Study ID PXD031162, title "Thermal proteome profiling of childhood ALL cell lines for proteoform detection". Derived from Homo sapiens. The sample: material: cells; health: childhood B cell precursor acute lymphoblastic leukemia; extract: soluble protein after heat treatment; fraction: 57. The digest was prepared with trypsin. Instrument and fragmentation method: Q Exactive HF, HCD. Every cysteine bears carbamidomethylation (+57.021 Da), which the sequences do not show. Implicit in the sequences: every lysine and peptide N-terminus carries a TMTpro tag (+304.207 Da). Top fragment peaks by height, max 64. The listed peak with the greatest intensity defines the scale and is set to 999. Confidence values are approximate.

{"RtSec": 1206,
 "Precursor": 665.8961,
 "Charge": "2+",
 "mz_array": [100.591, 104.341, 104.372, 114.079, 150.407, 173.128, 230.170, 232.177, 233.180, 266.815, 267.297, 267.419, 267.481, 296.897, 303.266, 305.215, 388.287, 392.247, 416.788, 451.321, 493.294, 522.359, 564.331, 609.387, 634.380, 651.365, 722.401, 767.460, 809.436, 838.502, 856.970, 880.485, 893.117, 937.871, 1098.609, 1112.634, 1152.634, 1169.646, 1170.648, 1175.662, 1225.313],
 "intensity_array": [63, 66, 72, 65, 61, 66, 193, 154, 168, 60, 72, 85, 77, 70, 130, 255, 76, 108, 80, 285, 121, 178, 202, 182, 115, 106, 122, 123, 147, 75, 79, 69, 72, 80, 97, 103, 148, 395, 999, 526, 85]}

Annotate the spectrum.
- 451.321: y1 +K
- 522.359: y2 +A
- 609.387: y3 +S
- 767.460: y5 +SA
- 838.502: y6 +A
- 392.247: b1 +S
- 493.294: b2 +T
- 564.331: b3 +A
- 651.365: b4 +S
- 722.401: b5 +A
- 809.436: b6 +S
- 305.215: cleaved tag

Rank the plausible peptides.
STASASAK (prob. 99%)

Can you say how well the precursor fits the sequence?
The calculated m/z comes out at 665.8947, for an error of +2.0 ppm.

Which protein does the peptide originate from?
Hydroxyacyl-coenzyme A dehydrogenase, mitochondrial (HADH, Q16836), residues 16 to 23.